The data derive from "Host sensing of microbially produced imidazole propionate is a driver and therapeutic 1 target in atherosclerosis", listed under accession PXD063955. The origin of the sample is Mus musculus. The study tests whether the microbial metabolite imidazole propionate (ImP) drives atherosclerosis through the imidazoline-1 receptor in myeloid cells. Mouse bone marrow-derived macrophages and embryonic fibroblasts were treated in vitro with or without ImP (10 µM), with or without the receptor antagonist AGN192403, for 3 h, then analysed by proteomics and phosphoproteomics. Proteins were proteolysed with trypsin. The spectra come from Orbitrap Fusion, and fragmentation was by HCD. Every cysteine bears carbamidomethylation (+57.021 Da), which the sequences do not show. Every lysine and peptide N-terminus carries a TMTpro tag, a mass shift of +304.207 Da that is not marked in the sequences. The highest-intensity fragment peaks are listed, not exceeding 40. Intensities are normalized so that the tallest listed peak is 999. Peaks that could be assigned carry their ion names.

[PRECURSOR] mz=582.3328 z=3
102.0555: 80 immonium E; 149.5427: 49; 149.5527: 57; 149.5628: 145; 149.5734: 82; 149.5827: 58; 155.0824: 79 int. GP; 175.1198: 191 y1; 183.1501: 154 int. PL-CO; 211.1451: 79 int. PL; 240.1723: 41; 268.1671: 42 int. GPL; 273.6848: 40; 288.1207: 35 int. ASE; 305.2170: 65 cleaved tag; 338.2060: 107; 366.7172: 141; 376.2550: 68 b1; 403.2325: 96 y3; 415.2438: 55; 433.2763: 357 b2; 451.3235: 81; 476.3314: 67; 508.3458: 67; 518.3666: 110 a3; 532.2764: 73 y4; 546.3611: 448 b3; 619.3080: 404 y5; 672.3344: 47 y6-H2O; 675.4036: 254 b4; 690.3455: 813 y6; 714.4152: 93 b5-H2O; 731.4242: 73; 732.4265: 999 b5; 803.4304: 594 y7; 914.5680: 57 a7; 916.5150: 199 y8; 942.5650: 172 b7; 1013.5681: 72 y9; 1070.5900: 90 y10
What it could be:
#1 AGIEGPLLASEVER 99%
Intensity explained: 84% | Cleavages seen: 12 of 13 | Measured neutral mass: 1743.977 Da